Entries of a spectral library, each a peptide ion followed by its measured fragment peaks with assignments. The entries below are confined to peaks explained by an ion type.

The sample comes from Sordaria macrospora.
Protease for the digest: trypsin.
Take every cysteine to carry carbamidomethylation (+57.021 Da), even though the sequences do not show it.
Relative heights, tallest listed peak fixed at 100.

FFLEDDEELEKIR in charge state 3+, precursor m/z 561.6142
1275.608/31 y10;
1257.584/7 y10-H2O;
1146.556/70 y9;
1128.540/5 y9-H2O;
1031.535/21 y8;
916.512/21 y7;
898.490/5 y7-H2O;
787.468/31 y6;
769.449/3 y6-H2O;
768.379/6 y12++;
694.850/22 y11++;
658.424/30 y5;
638.306/18 y10++;
629.299/13 y10-H2O++;
573.784/10 y9++;
545.340/22 y4;
516.269/6 y8++;
489.149/4 internal EDDE;
473.188/5 internal LEDD;
416.297/19 y3;
360.104/7 internal EDD;
358.163/5 internal LED;
342.093/8 internal EDD-H2O;
295.143/26 b2;
288.203/10 y2;
267.149/100 a2;
261.160/6 internal FL;
245.077/6 internal ED;
243.134/17 internal LE;
233.165/20 internal FL-CO;
231.061/3 internal DD;
215.139/26 internal LE-CO;
175.119/18 y1
Estimated probability: 99%

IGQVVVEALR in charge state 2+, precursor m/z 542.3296
970.569/31 y9;
953.533/7 y9-NH3;
913.536/8 y8;
785.488/62 y7;
686.419/100 y6;
587.350/59 y5;
488.282/21 y4;
448.272/14 y8-H2O++;
398.242/8 b4;
384.223/5 internal GQVV;
370.245/9 a4;
359.239/12 y3;
299.171/48 b3;
288.203/3 y2;
285.156/9 internal GQV;
271.176/7 a3;
228.134/4 internal QV;
199.144/2 internal VV;
186.087/12 internal GQ;
175.118/12 y1;
171.149/3 internal VV-CO;
171.112/8 b2;
143.118/3 a2;
101.071/30 immonium Q;
86.097/64 immonium L/I;
84.045/8 immonium E-H2O
Estimated probability: 99%